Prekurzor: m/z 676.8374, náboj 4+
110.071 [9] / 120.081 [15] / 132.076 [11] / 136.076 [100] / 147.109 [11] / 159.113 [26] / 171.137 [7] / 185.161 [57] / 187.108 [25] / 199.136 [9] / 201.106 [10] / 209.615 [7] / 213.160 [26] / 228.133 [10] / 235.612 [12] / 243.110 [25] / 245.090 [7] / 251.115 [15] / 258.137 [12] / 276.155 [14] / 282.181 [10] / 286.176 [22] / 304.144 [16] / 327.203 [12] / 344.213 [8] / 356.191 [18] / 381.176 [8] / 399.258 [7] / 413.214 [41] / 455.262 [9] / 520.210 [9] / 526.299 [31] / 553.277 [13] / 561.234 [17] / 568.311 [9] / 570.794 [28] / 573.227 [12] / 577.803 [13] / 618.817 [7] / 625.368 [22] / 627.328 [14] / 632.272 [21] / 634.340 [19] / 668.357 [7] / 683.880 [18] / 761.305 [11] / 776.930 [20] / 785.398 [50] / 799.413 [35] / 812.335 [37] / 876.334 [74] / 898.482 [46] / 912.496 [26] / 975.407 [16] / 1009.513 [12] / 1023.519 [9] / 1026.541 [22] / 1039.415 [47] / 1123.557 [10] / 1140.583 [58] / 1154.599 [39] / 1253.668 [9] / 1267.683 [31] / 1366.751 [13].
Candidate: RM(ox)PC(cam)AEDYLSVVLNQLC(pam)VLHEK, fairly confident, 90%
Calculated mass: 2703.3183 Da
Share of listed intensity explained: 55%
Backbone bonds with an ion: 13 of 21
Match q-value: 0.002
From protein: Albumin (ALB, P02768)
Location: 469-490
Species: Homo sapiens
Order not fixed by the main ion series: R1-M2, P3-E6, Y8-L9, S10-V11, N14-Q15, E21-K22
Marked peaks:
y2: 276.16
y3: 413.21
y4: 526.30
y5: 625.37
y6: 799.41
y7: 912.50
y9: 1154.60
y9(2+): 577.80
y10: 1267.68
y10(2+): 634.34
y11: 1366.75
y11(2+): 683.88
y13(2+): 776.93
b2: 304.14
b6: 761.31
b7: 876.33
b7-CH4SO: 812.34
internal-SV-CO: 159.11
internal-SV: 187.11
internal-VL: 213.16
internal-LN: 228.13
internal-NQ: 243.11
internal-SVV: 286.18
internal-VLN: 327.20
internal-LNQ: 356.19
internal-LSVV: 399.26
internal-VLNQ: 455.26
immonium H: 110.07
immonium Y: 136.08

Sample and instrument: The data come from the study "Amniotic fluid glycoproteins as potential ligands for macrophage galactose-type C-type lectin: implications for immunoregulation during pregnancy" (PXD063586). Sampled organism(s): Homo sapiens. The study tests whether human amniotic fluid glycoproteins bind the macrophage galactose-type C-type lectin (MGL, CLEC10A), a possible immunoregulatory route during pregnancy. Amniotic fluid proteins were isolated by MGL pull-down and by the GalNAc-binding lectins WFL and VVL, and identified by LC-MS/MS. MGL-isolated proteins were also separated by gel into fractions. Sample conditions: material: amniotic fluid. Enzymatic digestion was performed using trypsin. Mass spectrometer: Orbitrap Exploris 480.